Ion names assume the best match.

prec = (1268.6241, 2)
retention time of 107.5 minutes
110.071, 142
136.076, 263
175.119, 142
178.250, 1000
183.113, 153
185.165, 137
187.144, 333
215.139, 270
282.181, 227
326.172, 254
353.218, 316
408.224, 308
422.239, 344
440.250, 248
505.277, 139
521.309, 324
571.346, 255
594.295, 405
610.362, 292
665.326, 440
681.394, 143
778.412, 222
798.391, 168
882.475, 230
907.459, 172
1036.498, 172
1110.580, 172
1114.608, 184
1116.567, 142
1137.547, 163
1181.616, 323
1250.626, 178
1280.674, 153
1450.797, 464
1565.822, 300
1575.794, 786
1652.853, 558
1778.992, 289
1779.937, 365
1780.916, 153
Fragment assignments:
y4: 408.22
y6: 594.30
y7: 665.33
y8: 778.41
y9: 907.46
y10: 1036.50
y11: 1137.55
y12: 1250.63
y15: 1575.79
b2: 215.14
a2: 187.14
int PLD: 326.17
imm Y: 136.08
Candidate: TLYDTYGFPLDLTEEIAGEGGFK (0.90)
Elemental formula: C117H170N24O39
Theoretical neutral mass: 2535.2057 Da
Mass error: +11.0 ppm
Cleavages seen: 10 of 22
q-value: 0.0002
Precursor neutral mass: 2535.234 Da
Residues whose order the peaks leave open: T1-L2, Y3-F8, P9-D11, G18-E19, G20-K23

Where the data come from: The analysed material came from Moorella thermoacetica ATCC 39073. Conditions of this sample: strain: ATCC 39073. The enzyme used for digestion was trypsin. Instrument and fragmentation method: Orbitrap Fusion Lumos, HCD.